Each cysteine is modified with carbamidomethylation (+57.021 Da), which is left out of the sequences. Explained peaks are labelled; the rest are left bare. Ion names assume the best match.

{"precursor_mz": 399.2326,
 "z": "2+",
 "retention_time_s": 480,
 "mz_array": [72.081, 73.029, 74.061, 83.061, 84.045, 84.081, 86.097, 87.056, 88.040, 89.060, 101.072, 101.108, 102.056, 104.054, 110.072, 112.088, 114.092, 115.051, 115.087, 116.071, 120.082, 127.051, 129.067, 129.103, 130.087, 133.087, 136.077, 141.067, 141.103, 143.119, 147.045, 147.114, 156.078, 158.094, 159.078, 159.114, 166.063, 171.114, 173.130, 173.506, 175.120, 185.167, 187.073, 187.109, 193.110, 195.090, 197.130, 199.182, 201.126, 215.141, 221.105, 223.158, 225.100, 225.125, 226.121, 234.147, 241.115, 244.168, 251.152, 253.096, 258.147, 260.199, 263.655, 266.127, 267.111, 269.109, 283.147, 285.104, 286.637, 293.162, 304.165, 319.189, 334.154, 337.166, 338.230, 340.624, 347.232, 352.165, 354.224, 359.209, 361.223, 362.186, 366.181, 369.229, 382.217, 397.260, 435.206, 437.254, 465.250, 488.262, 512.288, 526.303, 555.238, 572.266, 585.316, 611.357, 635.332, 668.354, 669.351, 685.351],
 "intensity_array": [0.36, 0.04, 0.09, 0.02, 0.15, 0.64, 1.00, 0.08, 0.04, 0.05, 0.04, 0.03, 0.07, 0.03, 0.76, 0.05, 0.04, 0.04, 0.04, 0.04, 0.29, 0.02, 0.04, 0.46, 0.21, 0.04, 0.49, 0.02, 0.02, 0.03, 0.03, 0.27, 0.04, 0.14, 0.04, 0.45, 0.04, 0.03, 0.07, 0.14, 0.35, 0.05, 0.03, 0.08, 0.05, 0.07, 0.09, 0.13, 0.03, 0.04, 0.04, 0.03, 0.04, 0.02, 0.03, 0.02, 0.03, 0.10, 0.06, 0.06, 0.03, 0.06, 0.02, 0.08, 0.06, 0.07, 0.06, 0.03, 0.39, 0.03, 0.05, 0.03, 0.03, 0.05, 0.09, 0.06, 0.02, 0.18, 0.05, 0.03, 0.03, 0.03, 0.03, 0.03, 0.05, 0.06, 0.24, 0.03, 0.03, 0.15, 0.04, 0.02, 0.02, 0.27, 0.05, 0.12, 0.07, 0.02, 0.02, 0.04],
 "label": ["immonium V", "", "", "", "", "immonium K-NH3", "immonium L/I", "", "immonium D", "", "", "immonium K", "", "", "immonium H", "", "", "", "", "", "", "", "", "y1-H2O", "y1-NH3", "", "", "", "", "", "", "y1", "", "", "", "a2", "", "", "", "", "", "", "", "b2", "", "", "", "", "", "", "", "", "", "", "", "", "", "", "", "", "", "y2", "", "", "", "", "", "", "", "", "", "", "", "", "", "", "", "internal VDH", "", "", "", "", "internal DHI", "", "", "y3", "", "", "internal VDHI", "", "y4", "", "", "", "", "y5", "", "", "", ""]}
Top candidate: SVVDHIK (prob. 95%)
PTMs: none
Elemental formula: C35H60N10O11
Calculated mass: 796.4443 Da
Intensity explained: 46%
Cleavages seen: 5 of 6
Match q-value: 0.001
Protein match: Family of serine hydrolases 1 (FSH1, P38777)
Position in protein: 92-98
Species: Saccharomyces cerevisiae
Observed mass: 796.451 Da
Residues whose order the peaks leave open: S1-V2

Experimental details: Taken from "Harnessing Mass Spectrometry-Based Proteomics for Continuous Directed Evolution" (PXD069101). Source organism: Saccharomyces cerevisiae. Yeast OrthoRep populations carrying the Arabidopsis methionine synthases AtMS1 or AtMS2 were continuously evolved under rising selenomethionine in methionine-free medium. Label-free untargeted proteomics compared evolved with unevolved (starter) populations of each enzyme to assess target enzyme abundance and host methionine metabolic adaptation. Sample conditions: method: nano C18 LC, Orbitrap Fusion DDA, label-free. The proteins underwent trypsin digestion. The fragments were produced by HCD.